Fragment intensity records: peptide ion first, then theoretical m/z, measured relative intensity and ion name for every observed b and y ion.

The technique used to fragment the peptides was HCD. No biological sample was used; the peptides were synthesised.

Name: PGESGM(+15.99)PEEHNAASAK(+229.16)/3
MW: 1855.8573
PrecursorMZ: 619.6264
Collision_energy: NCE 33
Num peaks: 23
155.081 29 b2
284.124 37 b3
371.156 15 b4
376.276 18 y1
447.313 25 y2
464.264 15 y7(2+)
528.785 11 y8(2+)
534.209 25 b10(2+)
534.345 82 y3
575.213 17 b6
591.230 59 b11(2+)
605.382 76 y4
626.749 41 b12(2+)
641.833 100 y10(2+)
662.267 18 b13(2+)
676.419 39 y5
705.783 10 b14(2+)
715.351 7 y11(2+)
743.862 15 y12(2+)
787.378 35 y13(2+)
790.462 31 y6
851.899 8 y14(2+)
880.410 44 y15(2+)

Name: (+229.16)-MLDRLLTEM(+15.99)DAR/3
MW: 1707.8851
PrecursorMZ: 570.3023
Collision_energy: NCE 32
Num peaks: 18
175.119 8 y1
246.156 100 y2
361.211 2 b1
373.215 5 b4(2+)
429.757 2 b5(2+)
474.295 1 b2
486.299 2 b6(2+)
508.218 1 y4
536.823 1 b7(2+)
560.793 4 y9(2+)
589.322 9 b3
601.344 9 b8(2+)
637.261 1 y5
674.862 2 b9(2+)
732.375 59 b10(2+)
738.309 3 y6
767.894 3 b11(2+)
851.393 1 y7

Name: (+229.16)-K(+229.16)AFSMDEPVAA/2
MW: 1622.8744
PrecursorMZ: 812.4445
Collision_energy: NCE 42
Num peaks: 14
161.092 3 y2
260.160 1 y3
357.213 2 y4
512.307 9 b5(2+)
569.820 100 b6(2+)
587.428 17 b1
634.341 18 b7(2+)
658.465 8 b2
682.868 9 b8(2+)
805.534 6 b3
892.566 6 b4
1023.606 2 b5
1138.633 15 b6
1267.676 3 b7

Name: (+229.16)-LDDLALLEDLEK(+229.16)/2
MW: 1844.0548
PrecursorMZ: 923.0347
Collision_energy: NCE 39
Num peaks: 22
343.254 18 b1
376.276 49 y1
458.281 38 b2
505.318 20 y2
573.308 100 b3
618.402 46 y3
686.392 31 b4
733.429 16 y4
757.429 48 b5
862.472 15 y5
870.513 33 b6
975.556 15 y6
983.597 14 b7
1088.640 11 y7
1112.640 7 b8
1159.677 9 y8
1227.667 18 b9
1272.761 11 y9
1340.751 3 b10
1387.788 5 y10
1469.794 4 b11
1502.815 4 y11

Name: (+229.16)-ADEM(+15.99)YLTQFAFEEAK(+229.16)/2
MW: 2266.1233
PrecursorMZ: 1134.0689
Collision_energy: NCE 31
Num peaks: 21
301.207 28 b1
376.276 88 y1
416.234 100 b2
447.313 84 y2
545.277 64 b3
576.355 63 y3
692.312 19 b4
705.398 44 y4
852.466 46 y5
855.376 28 b5
923.504 50 y6
968.460 32 b6
1069.507 19 b7
1070.572 53 y7
1197.566 18 b8
1198.631 34 y8
1299.678 37 y9
1344.634 7 b9
1412.762 16 y10
1415.671 5 b10
1575.826 6 y11

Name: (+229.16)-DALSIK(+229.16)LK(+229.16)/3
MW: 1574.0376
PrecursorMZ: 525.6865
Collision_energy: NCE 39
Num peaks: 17
345.197 84 b1
376.276 75 y1
416.234 49 b2
423.812 31 y3(2+)
480.355 23 y4(2+)
489.360 52 y2
523.871 64 y5(2+)
529.318 49 b3
543.850 65 b6(2+)
580.413 39 y6(2+)
600.392 30 b7(2+)
615.931 100 y7(2+)
616.350 28 b4
729.434 17 b5
846.618 8 y3
959.702 3 y4
1046.734 7 y5